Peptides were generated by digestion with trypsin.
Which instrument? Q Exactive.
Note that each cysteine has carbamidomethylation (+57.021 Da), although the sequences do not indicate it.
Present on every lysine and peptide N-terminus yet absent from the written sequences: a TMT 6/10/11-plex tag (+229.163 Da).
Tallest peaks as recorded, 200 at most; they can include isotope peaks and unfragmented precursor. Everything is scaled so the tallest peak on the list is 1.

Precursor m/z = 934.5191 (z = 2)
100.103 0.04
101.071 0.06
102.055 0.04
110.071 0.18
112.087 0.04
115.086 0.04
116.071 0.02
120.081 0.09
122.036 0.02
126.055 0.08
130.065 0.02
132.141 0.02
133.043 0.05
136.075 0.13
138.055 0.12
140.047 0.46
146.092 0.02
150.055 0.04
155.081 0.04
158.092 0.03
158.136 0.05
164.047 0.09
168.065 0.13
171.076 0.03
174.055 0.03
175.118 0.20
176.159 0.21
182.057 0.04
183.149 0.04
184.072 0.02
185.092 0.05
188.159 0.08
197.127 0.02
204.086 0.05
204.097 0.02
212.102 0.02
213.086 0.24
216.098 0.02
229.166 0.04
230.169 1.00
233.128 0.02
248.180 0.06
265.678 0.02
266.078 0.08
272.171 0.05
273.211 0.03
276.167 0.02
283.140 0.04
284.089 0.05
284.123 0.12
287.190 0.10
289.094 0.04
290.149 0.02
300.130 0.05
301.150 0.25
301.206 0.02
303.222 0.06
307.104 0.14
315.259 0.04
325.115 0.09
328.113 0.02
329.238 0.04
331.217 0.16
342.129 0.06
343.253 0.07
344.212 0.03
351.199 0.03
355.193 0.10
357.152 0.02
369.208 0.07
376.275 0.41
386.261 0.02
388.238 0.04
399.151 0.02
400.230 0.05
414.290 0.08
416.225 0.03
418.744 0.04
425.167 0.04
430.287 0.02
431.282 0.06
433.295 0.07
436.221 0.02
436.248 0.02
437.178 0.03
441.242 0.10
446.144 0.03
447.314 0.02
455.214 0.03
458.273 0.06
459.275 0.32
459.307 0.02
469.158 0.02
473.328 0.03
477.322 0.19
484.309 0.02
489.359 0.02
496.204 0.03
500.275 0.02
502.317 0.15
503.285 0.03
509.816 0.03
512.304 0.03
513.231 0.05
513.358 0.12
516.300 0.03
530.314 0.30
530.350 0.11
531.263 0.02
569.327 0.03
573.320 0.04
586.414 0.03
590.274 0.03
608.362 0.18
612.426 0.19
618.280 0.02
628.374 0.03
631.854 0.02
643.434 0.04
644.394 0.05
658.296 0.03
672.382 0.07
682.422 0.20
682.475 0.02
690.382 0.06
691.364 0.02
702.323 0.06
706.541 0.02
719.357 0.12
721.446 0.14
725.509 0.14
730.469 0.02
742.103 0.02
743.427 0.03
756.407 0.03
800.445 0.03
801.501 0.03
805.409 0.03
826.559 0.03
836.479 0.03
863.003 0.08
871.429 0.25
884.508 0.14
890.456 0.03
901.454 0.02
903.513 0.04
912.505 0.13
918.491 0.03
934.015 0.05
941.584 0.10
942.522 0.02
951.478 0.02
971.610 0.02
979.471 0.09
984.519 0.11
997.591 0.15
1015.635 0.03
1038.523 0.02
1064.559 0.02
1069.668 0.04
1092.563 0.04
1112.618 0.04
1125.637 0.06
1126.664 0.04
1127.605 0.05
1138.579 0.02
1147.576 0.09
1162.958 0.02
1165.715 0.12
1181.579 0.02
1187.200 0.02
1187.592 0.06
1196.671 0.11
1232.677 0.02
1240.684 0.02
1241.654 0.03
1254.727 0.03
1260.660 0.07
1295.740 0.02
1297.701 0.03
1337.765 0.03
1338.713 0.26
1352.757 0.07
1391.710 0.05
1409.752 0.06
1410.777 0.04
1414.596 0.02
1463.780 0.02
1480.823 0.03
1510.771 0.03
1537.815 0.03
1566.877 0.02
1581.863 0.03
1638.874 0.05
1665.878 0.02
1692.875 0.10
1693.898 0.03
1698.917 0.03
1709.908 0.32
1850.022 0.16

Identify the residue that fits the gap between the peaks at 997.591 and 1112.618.
Here the gap is 115.027, a match for aspartate (D) with its residue mass of 115.027.

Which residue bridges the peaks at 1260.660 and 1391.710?
The gap equals 131.050 and corresponds to methionine (M), which has a residue mass of 131.040.

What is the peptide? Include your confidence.
TQAPEDIYLMTK
Posterior probability: 99%
Alternatives: none

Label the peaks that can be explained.
| m/z | ion |
|---|---|
| 101.07 | imm(Q) |
| 102.06 | imm(E) |
| 136.08 | imm(Y) |
| 230.17 | intact tag |
| 303.22 | a1 |
| 331.22 | b1 |
| 342.13 | internal-PED |
| 376.28 | y1 |
| 431.28 | a2 |
| 455.21 | internal-PEDI |
| 459.28 | b2 |
| 459.31 | y2-H2O |
| 477.32 | y2 |
| 502.32 | a3 |
| 512.30 | b3-H2O |
| 530.31 | b3 |
| 608.36 | y3 |
| 721.45 | y4 |
| 756.41 | b5 |
| 871.43 | b6 |
| 884.51 | y5 |
| 984.52 | b7 |
| 997.59 | y6 |
| 1112.62 | y7 |
| 1147.58 | b8 |
| 1241.65 | y8 |
| 1260.66 | b9 |
| 1338.71 | y9 |
| 1391.71 | b10 |
| 1409.75 | y10 |
| 1537.82 | y11 |

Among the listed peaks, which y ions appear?
y1, y2, y3, y4, y5, y6, y7, y8, y9, y10 and y11.

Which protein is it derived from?
Argininosuccinate synthase (NEMVEDRAFT_v1g173898, A7SSL8), residues 203 to 214.

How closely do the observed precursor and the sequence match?
Calculated m/z 934.5156 implies an error of +3.7 ppm.